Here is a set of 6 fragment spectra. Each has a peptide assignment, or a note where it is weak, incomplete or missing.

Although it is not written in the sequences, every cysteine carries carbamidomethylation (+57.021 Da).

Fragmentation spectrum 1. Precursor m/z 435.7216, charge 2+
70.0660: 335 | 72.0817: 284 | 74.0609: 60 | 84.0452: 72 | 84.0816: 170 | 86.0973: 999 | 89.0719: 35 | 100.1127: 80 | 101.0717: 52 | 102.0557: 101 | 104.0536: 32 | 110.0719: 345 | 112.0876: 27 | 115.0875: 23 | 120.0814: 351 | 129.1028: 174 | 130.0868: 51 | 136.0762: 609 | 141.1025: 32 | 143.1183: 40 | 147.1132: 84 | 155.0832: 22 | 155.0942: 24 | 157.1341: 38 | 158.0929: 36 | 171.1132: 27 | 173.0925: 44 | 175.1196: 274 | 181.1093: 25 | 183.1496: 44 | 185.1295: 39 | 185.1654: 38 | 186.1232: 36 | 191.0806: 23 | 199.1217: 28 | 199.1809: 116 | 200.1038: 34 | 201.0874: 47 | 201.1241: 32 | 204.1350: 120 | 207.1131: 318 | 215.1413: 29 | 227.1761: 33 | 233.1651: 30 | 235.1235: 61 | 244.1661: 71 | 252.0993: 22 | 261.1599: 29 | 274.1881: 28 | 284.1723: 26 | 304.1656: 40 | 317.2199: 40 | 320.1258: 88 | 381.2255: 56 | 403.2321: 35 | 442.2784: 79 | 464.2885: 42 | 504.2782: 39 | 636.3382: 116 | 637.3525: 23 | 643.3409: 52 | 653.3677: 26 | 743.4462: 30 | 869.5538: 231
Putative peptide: AYGDFLGK
How sure: fairly confident
Intensity explained: 51%
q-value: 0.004
Observed mass: 869.429 Da
Peak annotations: Imm-K-NH3 = 84.0816, Imm-L/I = 86.0973, Imm-F = 120.0814, y1-H2O = 129.1028, y1-NH3 = 130.0868, Imm-Y = 136.0762, internal-LG-CO = 143.1183, y1 = 147.1132, internal-LG = 171.1132, y2-H2O = 186.1232, y2 = 204.1350, a2 = 207.1131, internal-FL-CO = 233.1651, internal-FL = 261.1599, y3 = 317.2199, internal-GDF = 320.1258, y4 = 464.2885, y6 = 636.3382

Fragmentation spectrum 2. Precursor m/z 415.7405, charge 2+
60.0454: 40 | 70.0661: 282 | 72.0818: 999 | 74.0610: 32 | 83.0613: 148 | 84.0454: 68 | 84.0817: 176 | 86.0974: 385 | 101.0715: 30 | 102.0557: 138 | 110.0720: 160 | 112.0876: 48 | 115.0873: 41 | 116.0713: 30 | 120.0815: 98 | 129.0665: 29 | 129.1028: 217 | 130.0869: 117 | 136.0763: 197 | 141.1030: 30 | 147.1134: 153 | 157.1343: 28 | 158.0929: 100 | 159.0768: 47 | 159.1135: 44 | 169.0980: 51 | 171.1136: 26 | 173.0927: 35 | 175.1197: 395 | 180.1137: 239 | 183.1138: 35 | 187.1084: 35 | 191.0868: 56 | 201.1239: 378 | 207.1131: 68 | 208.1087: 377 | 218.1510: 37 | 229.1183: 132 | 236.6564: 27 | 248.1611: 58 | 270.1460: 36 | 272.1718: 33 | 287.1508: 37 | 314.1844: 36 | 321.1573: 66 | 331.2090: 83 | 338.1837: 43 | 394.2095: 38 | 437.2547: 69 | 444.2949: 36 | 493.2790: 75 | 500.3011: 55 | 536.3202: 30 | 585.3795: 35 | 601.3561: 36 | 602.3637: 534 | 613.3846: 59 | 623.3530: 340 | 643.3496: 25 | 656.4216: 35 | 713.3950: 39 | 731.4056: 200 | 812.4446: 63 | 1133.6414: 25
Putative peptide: VEGTIGVR
How sure: leaning
Observed mass: 829.466 Da
Peak annotations: Imm-V = 72.0818, Imm-T = 74.0610, Imm-E-H2O = 84.0454, Imm-L/I = 86.0974, Imm-E = 102.0557, Imm-R-NH3 = 112.0876, y1-NH3 = 158.0929, internal-GT = 159.0768, internal-IG = 171.1136, y1 = 175.1197, a2 = 201.1239, b2 = 229.1183, y3-NH3 = 314.1844, y3 = 331.2090, y4 = 444.2949, y6 = 602.3637, y7-H2O = 713.3950, y7 = 731.4056

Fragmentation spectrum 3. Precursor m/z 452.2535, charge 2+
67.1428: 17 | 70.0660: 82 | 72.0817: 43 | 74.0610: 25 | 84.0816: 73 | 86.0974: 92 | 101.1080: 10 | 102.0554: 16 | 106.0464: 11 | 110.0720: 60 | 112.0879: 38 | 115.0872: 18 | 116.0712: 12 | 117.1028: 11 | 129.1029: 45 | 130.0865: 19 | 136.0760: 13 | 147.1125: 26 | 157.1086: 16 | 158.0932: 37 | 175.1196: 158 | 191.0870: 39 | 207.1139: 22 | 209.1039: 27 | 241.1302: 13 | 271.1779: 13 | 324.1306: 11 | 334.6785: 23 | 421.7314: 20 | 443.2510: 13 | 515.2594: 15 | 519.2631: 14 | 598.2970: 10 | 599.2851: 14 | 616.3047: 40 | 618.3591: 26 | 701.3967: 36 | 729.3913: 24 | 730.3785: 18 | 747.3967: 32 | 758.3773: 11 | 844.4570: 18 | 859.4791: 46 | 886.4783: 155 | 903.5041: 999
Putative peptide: RETGATIR
How sure: fairly confident
Close rivals: REGATTIR (doubtful)
Intensity explained: 66%
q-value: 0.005
Observed mass: 902.492 Da
Peak annotations, assuming the first: Imm-T = 74.0610, Imm-L/I = 86.0974, Imm-E = 102.0554, Imm-R-NH3 = 112.0879, y1-H2O = 157.1086, y1-NH3 = 158.0932, y1 = 175.1196, y2-NH3 = 271.1779, prec-H2O 2+ = 443.2510, b5 = 515.2594, b6-H2O = 598.2970, b6-NH3 = 599.2851, b6 = 616.3047, y6 = 618.3591, a7 = 701.3967, b7 = 729.3913, y7-NH3 = 730.3785, y7 = 747.3967, prec = 903.5041

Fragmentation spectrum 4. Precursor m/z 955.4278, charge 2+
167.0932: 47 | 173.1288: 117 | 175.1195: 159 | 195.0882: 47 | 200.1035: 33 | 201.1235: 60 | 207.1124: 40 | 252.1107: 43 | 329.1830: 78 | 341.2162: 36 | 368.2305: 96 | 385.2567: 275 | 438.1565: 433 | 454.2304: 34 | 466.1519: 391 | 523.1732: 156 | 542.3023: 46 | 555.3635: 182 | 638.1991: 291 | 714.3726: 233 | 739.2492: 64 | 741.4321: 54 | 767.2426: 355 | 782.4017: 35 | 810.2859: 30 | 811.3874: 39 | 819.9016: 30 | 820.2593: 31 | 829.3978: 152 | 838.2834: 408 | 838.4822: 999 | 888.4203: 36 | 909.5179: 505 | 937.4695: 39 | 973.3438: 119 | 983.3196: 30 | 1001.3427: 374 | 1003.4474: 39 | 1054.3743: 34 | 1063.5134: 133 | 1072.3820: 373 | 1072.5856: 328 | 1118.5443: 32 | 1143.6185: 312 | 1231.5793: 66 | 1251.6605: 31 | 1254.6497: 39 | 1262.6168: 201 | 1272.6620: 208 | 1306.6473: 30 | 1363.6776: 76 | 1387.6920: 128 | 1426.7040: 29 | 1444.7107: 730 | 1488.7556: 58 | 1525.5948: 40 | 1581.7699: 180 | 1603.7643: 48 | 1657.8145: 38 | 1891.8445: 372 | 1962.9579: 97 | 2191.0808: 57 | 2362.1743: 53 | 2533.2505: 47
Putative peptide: unidentified
Observed mass: 1908.841 Da

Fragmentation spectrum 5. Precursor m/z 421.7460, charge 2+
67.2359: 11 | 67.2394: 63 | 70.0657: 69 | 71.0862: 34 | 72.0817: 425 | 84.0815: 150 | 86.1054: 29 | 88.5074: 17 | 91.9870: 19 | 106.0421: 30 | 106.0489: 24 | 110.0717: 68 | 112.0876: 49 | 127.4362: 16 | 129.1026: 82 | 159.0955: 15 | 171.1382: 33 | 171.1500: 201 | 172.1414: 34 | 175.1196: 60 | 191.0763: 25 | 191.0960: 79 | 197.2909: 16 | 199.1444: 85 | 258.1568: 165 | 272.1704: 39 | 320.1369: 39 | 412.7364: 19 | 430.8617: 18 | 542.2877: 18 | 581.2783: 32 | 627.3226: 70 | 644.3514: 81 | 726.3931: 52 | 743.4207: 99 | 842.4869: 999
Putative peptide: VVESRPR
How sure: fairly confident
Intensity explained: 74%
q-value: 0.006
Observed mass: 841.477 Da
Peak annotations: Imm-P = 70.0657, Imm-V = 72.0817, Imm-R-NH3 = 112.0876, a2 = 171.1500, y1 = 175.1196, b2 = 199.1444, y4 2+ = 258.1568, y2 = 272.1704, prec-H2O 2+ = 412.7364, y5-NH3 = 627.3226, y5 = 644.3514, y6-NH3 = 726.3931, y6 = 743.4207, prec = 842.4869

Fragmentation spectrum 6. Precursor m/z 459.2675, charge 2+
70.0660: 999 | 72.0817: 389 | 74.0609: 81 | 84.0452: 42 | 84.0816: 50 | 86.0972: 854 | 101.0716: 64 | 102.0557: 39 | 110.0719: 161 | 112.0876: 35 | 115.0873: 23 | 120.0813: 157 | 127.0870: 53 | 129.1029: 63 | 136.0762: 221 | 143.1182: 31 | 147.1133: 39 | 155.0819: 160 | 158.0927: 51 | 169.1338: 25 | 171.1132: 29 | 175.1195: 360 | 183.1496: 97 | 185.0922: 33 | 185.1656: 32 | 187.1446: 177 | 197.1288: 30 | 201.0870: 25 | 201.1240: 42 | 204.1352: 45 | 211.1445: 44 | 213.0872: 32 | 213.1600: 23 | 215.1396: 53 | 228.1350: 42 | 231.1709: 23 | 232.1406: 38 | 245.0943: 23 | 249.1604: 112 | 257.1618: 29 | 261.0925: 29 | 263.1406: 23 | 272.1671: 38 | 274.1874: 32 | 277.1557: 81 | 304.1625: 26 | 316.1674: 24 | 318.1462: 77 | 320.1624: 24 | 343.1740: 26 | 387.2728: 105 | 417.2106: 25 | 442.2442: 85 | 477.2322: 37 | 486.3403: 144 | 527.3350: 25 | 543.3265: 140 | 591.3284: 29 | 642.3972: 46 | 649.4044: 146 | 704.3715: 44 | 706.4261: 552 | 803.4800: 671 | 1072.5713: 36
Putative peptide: none found
Observed mass: 916.520 Da

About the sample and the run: Source organism: Streptomyces rimosus subsp. rimosus. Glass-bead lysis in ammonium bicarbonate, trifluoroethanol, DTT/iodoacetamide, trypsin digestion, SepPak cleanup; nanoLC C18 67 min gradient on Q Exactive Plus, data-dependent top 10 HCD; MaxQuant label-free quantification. Cleaved with trypsin. Fragment m/z values are singly charged equivalents where a charge could be assigned, and as recorded otherwise.